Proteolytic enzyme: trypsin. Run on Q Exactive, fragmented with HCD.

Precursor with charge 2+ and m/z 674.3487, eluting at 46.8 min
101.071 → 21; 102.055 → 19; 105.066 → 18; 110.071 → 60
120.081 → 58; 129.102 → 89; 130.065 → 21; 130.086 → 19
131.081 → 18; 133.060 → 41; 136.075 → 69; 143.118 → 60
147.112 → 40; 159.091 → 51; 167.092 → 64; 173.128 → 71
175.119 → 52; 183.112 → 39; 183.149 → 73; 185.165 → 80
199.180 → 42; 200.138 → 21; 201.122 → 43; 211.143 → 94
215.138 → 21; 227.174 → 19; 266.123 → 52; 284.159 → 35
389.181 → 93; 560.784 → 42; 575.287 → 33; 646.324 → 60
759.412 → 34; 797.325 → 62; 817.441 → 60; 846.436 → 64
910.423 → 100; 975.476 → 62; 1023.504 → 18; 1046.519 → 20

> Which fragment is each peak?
{"y1": 175.119, "y5": 575.287, "y6": 646.324, "y7": 759.412, "y8": 846.436, "y9": 975.476, "y10": 1046.519, "b3-H2O": 284.159, "E immonium": 102.055}

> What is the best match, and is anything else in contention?
TSLAESIANATNR
Confidence in the match: very strong, 98%
Also possible: none in contention

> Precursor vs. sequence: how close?
The deviation from the calculated m/z of 674.3468 is +2.8 ppm.

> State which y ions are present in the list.
y1, y5, y6, y7, y8, y9 and y10.